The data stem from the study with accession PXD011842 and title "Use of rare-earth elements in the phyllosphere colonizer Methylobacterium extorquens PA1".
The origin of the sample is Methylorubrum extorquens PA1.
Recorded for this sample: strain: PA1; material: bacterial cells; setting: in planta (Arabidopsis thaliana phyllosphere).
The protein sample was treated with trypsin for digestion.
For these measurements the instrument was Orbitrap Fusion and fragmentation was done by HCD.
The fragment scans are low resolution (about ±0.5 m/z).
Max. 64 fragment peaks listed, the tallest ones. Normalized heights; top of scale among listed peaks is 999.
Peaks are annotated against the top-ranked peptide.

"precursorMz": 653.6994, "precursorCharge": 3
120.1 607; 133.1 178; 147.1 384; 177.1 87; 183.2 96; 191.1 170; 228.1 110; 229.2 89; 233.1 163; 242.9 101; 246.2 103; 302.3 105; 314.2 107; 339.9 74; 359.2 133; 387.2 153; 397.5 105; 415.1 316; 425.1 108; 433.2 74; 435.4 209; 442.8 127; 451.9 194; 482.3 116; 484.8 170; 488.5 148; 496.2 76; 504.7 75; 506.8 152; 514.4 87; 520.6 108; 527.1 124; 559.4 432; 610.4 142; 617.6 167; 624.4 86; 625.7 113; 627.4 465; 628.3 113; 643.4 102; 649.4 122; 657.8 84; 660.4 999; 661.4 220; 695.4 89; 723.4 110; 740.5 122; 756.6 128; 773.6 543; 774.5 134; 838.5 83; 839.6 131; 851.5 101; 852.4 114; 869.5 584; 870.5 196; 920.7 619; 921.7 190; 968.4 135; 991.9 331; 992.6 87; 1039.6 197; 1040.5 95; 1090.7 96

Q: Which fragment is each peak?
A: 660.4 y6, 920.7 y8, 120.1 immonium F, 869.5 b8, 773.6 y7, 627.4 b6, 559.4 y5, 147.1 y1, 661.4 y6 isotope, 1039.6 b10, 870.5 b8 isotope, 921.7 y8 isotope, 484.8 b9²⁺, 610.4 y11²⁺, 774.5 y7 isotope, 359.2 y3, 740.5 b7, 852.4 b8-NH3, 628.3 b6 isotope, 723.4 b7-NH3, 228.1 b2 or y2-H2O, 520.6 b10²⁺, 246.2 y2, 851.5 b8-H2O, 1090.7 y10, 1040.5 b10 isotope, 496.2 y9²⁺

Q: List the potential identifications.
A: LNAEQALEVAFLTAELVK 99%

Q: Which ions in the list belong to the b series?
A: b6, b7, b8, b9 and b10.

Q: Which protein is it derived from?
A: Phospho-2-dehydro-3-deoxyheptonate aldolase (KEC54_11455, A0AAX3WPV1), residues 428 to 445; the same sequence is also encoded elsewhere (other genes: 2).